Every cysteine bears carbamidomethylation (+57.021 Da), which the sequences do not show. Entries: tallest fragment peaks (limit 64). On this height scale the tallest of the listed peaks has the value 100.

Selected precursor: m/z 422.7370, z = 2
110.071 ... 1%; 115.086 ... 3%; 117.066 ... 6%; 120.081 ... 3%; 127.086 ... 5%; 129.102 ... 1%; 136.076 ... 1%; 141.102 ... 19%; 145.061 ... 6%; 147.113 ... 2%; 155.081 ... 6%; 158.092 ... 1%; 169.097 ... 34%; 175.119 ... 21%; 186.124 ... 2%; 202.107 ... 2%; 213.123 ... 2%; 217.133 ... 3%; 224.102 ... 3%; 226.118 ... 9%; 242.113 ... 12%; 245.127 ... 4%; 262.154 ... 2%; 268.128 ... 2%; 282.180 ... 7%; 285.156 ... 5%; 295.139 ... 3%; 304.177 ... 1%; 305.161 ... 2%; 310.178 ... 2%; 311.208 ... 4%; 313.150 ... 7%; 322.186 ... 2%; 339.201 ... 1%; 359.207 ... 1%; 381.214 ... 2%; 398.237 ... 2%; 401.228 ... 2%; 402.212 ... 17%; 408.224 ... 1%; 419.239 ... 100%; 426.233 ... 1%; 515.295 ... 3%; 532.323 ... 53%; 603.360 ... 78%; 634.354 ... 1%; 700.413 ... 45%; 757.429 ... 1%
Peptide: SGPALPFR
Est. probability: 0.99
Calculated monoisotopic mass: 843.4603 Da
Precursor error: -1.0 ppm
Bond coverage: 7 of 7
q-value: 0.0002
Neutral mass: 843.459 Da
Stretches of unproven order: none
Peak labels:
110.071 ... 1% = none; 115.086 ... 3% = none; 117.066 ... 6% = a2; 120.081 ... 3% = imm(F); 127.086 ... 5% = int GP-CO; 129.102 ... 1% = none; 136.076 ... 1% = none; 141.102 ... 19% = int PA-CO; 145.061 ... 6% = b2; 147.113 ... 2% = none; 155.081 ... 6% = int GP; 158.092 ... 1% = y1-NH3; 169.097 ... 34% = int PA; 175.119 ... 21% = y1; 186.124 ... 2% = none; 202.107 ... 2% = none; 213.123 ... 2% = none; 217.133 ... 3% = int PF-CO; 224.102 ... 3% = b3-H2O; 226.118 ... 9% = int GPA; 242.113 ... 12% = b3; 245.127 ... 4% = int PF; 262.154 ... 2% = none; 268.128 ... 2% = none; 282.180 ... 7% = int PAL; 285.156 ... 5% = a4; 295.139 ... 3% = b4-H2O; 304.177 ... 1% = y2-H2O; 305.161 ... 2% = y2-NH3; 310.178 ... 2% = none; 311.208 ... 4% = none; 313.150 ... 7% = b4; 322.186 ... 2% = y2; 339.201 ... 1% = int GPAL; 359.207 ... 1% = none; 381.214 ... 2% = none; 398.237 ... 2% = a5; 401.228 ... 2% = y3-H2O; 402.212 ... 17% = y3-NH3; 408.224 ... 1% = b5-H2O; 419.239 ... 100% = y3; 426.233 ... 1% = b5; 515.295 ... 3% = y4-NH3; 532.323 ... 53% = y4; 603.360 ... 78% = y5; 634.354 ... 1% = none; 700.413 ... 45% = y6; 757.429 ... 1% = y7

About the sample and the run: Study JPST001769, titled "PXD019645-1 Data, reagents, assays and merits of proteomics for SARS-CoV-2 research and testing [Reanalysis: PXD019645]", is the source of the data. Digestion enzyme: trypsin. Acquired on Orbitrap Fusion Lumos.